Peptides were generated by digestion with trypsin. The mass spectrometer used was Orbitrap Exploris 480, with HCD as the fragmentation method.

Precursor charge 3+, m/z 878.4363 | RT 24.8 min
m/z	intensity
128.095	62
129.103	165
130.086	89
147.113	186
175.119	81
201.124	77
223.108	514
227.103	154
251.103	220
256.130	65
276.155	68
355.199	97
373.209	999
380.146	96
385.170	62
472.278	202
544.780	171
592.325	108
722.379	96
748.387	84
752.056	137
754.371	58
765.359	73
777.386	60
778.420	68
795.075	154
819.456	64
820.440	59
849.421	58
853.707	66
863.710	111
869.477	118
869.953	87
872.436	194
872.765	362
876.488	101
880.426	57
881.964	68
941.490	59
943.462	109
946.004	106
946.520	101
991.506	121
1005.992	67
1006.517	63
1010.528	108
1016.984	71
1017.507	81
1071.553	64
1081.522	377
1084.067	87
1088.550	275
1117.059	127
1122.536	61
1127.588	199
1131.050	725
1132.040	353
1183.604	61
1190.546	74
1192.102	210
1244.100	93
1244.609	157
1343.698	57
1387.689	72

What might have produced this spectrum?
SYESFEKRYPGGQLDKFEVPEK (confidence 0.99)

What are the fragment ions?
m/z 129.103: y1-H2O
m/z 130.086: y1-NH3
m/z 147.113: y1
m/z 223.108: a2
m/z 227.103: PE internal
m/z 251.103: b2
m/z 276.155: y2
m/z 355.199: y3-H2O
m/z 373.209: y3
m/z 380.146: b3
m/z 472.278: y4
m/z 722.379: y13++
m/z 748.387: y6
m/z 752.056: y19+++
m/z 765.359: b13++
m/z 795.075: y20+++
m/z 849.421: y21+++
m/z 872.436: p-H2O+++
m/z 872.765: p-NH3+++
m/z 876.488: y7
m/z 881.964: y15++
m/z 943.462: b16++
m/z 946.004: y16++
m/z 991.506: y8
m/z 1010.528: y17++
m/z 1016.984: b17++
m/z 1081.522: b18++
m/z 1084.067: y18++
m/z 1122.536: b19-NH3++
m/z 1127.588: y19++
m/z 1131.050: b19++
m/z 1183.604: y20-NH3++
m/z 1190.546: b9
m/z 1192.102: y20++
m/z 1244.100: b21++
m/z 1244.609: b21++ 13C